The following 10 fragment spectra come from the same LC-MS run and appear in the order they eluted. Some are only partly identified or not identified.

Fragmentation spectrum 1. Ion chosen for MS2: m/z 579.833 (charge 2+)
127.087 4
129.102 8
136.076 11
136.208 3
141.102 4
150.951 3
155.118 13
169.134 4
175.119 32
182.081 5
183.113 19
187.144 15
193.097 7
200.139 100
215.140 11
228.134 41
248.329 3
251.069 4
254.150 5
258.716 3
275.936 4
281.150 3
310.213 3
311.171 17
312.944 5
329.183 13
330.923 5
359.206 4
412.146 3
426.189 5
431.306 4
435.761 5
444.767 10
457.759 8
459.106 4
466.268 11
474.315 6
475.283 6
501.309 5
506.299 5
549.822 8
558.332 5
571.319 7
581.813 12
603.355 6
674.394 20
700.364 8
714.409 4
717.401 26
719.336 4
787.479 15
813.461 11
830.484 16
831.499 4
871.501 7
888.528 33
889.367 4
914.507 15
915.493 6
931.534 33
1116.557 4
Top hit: NLTLNEK(+43.01)KR
Match confidence: medium, 80%
Also possible: NLTLNEKK(+43.01)R (very low, 10%)
The fragments leave the site open.
Ions assigned (top candidate): y1 175.119, int. LT-CO 187.144, a2 200.139, int. LT 215.140, b2 228.134, b3-H2O 311.171, b3 329.183, y5++ 359.206, y7-NH3++ 457.759, y7++ 466.268, y3 474.315, prec-NH3++ 571.319, y4 603.355, y5-NH3 700.364, y5 717.401, y6-NH3 813.461, y6 830.484, y7-NH3 914.507, y7 931.534

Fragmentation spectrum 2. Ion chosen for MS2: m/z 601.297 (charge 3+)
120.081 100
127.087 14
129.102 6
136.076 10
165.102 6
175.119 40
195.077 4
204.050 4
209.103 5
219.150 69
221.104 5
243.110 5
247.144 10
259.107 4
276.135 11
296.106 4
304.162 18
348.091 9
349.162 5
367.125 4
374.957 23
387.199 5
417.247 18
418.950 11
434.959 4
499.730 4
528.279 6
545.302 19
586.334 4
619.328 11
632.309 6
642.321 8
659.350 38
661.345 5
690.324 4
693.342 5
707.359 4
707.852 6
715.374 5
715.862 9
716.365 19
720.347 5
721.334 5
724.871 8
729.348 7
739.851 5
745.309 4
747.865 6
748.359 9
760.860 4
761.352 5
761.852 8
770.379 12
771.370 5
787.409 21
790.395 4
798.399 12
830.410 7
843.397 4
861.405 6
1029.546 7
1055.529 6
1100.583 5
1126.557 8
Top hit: unassigned

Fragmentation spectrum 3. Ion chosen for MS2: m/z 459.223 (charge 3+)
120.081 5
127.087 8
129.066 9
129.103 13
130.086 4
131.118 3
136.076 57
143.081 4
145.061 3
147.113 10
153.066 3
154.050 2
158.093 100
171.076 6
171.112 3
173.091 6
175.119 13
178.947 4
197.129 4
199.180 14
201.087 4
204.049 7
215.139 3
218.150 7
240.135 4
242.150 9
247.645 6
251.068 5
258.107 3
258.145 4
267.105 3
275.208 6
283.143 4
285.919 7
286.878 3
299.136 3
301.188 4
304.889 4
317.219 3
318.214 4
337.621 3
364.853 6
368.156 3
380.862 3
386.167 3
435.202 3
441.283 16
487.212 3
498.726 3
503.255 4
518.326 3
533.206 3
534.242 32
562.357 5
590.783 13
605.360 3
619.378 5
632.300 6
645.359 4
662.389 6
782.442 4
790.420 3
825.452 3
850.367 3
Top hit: AGSTSM(+15.99)YGSSLK(+43.01)K
Match confidence: medium, 75%
Also possible: none of these (very low, 25%)
Ions assigned: b2 129.066, y1-H2O 129.103, y1-NH3 130.086, Imm-Y 136.076, y1 147.113, b4-H2O 299.136, y2-NH3 301.188, y2 318.214, b5-H2O 386.167, b6-CH4SO 487.212, y4 518.326, b6-H2O 533.206, y5 605.360, y6-NH3 645.359, y6 662.389, y7 825.452

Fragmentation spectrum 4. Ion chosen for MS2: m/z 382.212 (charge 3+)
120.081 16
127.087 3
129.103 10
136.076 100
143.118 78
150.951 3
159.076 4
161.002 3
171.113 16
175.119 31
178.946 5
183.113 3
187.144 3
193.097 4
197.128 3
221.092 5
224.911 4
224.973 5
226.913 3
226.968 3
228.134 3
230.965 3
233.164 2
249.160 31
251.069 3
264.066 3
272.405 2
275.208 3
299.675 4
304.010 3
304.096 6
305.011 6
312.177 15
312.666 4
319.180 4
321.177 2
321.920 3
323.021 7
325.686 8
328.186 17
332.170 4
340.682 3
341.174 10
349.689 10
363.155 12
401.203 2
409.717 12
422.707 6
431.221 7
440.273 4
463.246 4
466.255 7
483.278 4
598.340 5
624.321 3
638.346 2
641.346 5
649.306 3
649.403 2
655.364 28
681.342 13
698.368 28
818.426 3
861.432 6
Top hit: GLLYGGTK(+43.01)HR
Match confidence: fairly high, 90%
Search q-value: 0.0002
Ions assigned: Imm-Y 136.076, a2 143.118, int. GT 159.076, b2 171.113, y1 175.119, int. YG-CO 193.097, int. YG 221.092, y2 312.177, y5-NH3++ 312.666, y5++ 321.177, y6-H2O++ 340.682, y6-NH3++ 341.174, y6++ 349.689, y7-NH3++ 422.707, y7++ 431.221, y3-NH3 466.255, y3 483.278, y5-NH3 624.321, y5 641.346, y6-NH3 681.342, y6 698.368, y7 861.432

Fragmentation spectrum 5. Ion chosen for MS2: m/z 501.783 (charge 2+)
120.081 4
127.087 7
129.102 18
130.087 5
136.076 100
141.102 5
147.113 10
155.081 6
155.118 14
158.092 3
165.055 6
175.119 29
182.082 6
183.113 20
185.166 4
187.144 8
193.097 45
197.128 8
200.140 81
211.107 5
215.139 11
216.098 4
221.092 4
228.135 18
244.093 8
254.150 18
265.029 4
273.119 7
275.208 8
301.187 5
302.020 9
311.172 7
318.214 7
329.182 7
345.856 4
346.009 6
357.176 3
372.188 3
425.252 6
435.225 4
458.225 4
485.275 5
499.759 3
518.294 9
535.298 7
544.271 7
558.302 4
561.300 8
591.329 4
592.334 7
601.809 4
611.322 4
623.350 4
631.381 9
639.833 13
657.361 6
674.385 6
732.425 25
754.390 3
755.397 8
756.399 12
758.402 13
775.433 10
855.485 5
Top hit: NLTLNEK(+43.01)K
Match confidence: fairly high, 90%
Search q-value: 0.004
Ions assigned: y1-H2O 129.102, y1-NH3 130.087, y1 147.113, a2 200.140, b2-NH3 211.107, b2 228.135, a3 301.187, b3-H2O 311.172, y2 318.214, b3 329.182, int. LNE 357.176, int. TLNE 458.225, y4-NH3 544.271, y4 561.300, y5-NH3 657.361, y5 674.385, y6-NH3 758.402, y6 775.433

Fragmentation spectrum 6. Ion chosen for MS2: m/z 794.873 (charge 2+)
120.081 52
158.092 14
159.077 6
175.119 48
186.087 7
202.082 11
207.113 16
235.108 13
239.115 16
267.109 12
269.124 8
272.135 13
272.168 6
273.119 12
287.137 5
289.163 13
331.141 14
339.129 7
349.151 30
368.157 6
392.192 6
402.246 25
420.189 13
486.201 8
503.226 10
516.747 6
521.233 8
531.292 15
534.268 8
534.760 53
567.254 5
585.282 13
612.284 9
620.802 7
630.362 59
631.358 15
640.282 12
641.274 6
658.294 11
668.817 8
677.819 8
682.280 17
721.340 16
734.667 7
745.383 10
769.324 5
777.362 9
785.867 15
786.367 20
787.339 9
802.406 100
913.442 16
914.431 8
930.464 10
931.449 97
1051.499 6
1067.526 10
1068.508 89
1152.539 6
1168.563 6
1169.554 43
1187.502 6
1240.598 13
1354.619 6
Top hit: FSNATHQ(+0.98)GDVELNR
Match confidence: high, 99%
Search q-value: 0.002
Ions assigned: Imm-F 120.081, y1-NH3 158.092, y1 175.119, int. NA 186.087, int. SN 202.082, a2 207.113, b2 235.108, int. TH 239.115, int. HQ(+0.98) 267.109, int. NAT-H2O 269.124, y2-NH3 272.135, int. SNA 273.119, int. NAT 287.137, y2 289.163, b3-H2O 331.141, b3 349.151, int. THQ(+0.98) 368.157, a4 392.192, y3 402.246, b4 420.189, b5-H2O 503.226, b5 521.233, y4 531.292, y9++ 534.760, y10++ 585.282, y11-NH3++ 612.284, y11++ 620.802, y5 630.362, b6-H2O 640.282, b6-NH3 641.274, b6 658.294, y12-H2O++ 668.817, y12++ 677.819, y13++ 721.340, y6 745.383, b7-H2O 769.324, prec-H2O++ 785.867, prec-NH3++ 786.367, b7 787.339, y7 802.406, y8-H2O 913.442, y8-NH3 914.431, y8 931.449, y9 1068.508, y10-NH3 1152.539, y10 1169.554, b11 1187.502, y11 1240.598, y12 1354.619

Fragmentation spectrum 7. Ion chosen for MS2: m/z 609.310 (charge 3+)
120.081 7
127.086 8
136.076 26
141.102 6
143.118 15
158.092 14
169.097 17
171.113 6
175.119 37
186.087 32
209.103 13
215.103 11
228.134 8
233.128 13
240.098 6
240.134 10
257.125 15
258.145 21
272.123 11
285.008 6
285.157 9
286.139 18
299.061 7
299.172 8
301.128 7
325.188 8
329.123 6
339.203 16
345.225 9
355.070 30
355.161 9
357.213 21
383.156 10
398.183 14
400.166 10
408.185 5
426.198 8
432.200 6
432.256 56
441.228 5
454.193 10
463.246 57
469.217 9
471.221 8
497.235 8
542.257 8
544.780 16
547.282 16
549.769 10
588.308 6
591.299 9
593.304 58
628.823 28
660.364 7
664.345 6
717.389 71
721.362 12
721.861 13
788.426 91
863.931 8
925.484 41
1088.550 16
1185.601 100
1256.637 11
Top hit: VN(+0.98)GINAAPYHAGLDSAVR
Match confidence: high, 99%
Ions assigned: Imm-Y 136.076, int. AP-CO 141.102, int. GI-CO 143.118, y1-NH3 158.092, int. AP 169.097, int. GI 171.113, y1 175.119, int. NA 186.087, int. HA 209.103, b2 215.103, int. IN 228.134, int. AAP 240.134, int. NAA 257.125, int. SAV 258.145, b3 272.123, int. GIN 285.157, int. N(+0.98)GI 286.139, int. INA 299.172, int. YH 301.128, y3 345.225, int. PYH 398.183, y4 432.256, y9++ 463.246, int. APYH 469.217, y10++ 544.780, y5 547.282, y11++ 593.304, y12++ 628.823, y6 660.364, y13++ 664.345, y7 717.389, y14++ 721.362, y14++ isotope 721.861, y8 788.426, y17++ 863.931, y9 925.484, y10 1088.550, y11 1185.601, y12 1256.637

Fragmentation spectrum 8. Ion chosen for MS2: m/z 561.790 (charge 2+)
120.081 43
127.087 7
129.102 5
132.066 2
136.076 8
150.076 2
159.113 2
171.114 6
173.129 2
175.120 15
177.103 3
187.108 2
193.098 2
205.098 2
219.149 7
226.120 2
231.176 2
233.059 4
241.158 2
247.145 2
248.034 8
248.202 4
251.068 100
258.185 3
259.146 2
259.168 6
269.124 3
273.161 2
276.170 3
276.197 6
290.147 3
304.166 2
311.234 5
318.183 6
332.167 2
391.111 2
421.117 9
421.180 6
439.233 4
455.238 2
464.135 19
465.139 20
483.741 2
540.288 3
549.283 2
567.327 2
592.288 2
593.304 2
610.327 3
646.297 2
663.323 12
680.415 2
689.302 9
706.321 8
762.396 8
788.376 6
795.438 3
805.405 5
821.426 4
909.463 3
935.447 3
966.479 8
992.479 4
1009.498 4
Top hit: no confident match

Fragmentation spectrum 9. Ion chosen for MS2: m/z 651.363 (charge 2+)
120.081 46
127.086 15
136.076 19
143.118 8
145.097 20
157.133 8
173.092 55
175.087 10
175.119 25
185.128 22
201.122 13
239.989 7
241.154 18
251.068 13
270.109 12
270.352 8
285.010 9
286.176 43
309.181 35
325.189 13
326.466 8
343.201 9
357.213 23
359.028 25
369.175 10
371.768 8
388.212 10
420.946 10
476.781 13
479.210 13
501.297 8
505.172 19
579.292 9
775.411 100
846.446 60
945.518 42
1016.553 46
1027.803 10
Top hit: TAIAVAPVTTW(+15.99)R
Match confidence: medium, 70%
Also possible: none of these (very low, 30%)
Ions assigned: a2 145.097, int. AI-CO 157.133, b2 173.092, y1 175.119, int. AI 185.128, int. VT 201.122, b3 286.176, b4 357.213, y6++ 388.212, y4 579.292, y6 775.411, y7 846.446, y8 945.518, y9 1016.553

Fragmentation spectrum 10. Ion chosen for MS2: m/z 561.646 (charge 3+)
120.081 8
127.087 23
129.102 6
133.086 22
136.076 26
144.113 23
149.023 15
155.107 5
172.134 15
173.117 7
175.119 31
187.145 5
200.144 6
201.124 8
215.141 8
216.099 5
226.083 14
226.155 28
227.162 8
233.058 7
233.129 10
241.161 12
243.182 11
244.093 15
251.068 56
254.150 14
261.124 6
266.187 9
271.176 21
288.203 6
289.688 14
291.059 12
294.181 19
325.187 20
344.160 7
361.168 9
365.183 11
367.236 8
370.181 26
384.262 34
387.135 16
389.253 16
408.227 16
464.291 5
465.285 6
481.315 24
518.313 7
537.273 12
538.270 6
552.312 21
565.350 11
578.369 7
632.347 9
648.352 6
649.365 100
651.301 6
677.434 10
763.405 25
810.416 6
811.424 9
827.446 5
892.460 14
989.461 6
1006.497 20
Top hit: (+43.01)-KVLPPVNENPYTIR
Match confidence: medium, 80%
Also possible: K(+43.01)VLPPVNENPYTIR (very low, 10%)
The fragments leave the site open.
Ions assigned (top candidate): b2-H2O++ 127.087, Imm-Y 136.076, a1 144.113, y1 175.119, int. TI-CO 187.145, int. TI 215.141, int. NE-CO 216.099, int. NE-H2O 226.083, int. PY-CO 233.129, b4++ 241.161, a2 243.182, int. NE 244.093, b2-NH3 254.150, int. PY 261.124, b2 271.176, y2 288.203, b5++ 289.688, int. PPV 294.181, y5++ 325.187, b3-NH3 367.236, b3 384.262, y3 389.253, int. PPVN 408.227, b4-NH3 464.291, b4 481.315, y4 552.312, b5 578.369, y5-NH3 632.347, y5 649.365, b6 677.434, y6 763.405, y7 892.460, y8-NH3 989.461, y8 1006.497

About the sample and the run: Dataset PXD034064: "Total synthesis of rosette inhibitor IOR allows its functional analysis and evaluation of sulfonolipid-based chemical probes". Peptides were produced with trypsin as the protease.